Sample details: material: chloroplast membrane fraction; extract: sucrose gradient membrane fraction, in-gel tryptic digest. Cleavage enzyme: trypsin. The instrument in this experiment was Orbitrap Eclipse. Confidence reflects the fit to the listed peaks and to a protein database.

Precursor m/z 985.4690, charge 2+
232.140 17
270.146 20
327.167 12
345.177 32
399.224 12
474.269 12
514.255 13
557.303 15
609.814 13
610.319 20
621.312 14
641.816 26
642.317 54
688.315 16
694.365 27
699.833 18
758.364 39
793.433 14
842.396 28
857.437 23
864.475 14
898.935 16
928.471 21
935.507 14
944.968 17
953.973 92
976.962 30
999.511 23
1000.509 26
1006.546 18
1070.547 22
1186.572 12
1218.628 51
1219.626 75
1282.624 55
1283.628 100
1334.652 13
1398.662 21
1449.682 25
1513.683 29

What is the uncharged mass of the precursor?
That works out to 1968.923 Da: (m/z − 1.00728) × 2.

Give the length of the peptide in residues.
A total of 19 residues.

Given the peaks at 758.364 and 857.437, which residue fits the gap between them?
Spacing 99.073 -> valine (V), residue mass 99.068.

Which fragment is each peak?
232.140 = y2 +GR | 474.269 = y4 +EI | 621.312 = y5 +M[Oxidation] | 758.364 = y6 +H | 857.437 = y7 +V | 928.471 = y8 +A | 999.511 = y9 +A | 1070.547 = y10 +A | 1282.624 = y12 +PD | 641.816 = y12^2 | 345.177 = b4 | 688.315 = b7 +LDD | 557.303 = y5-CH4SO | 694.365 = y6-CH4SO | 793.433 = y7-CH4SO | 864.475 = y8-CH4SO | 935.507 = y9-CH4SO | 1006.546 = y10-CH4SO | 1218.628 = y12-CH4SO | 609.814 = y12-CH4SO^2 | 270.146 = b3-H2O | 327.167 = b4-H2O | 976.962 = prec-NH3^2 | 399.224 = internal LGLD | 1000.509 = y9 13C | 1219.626 = y12-CH4SO 13C

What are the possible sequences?
SSLGLDDPDAAAVHM[Oxidation]EIGR
ID confidence: secure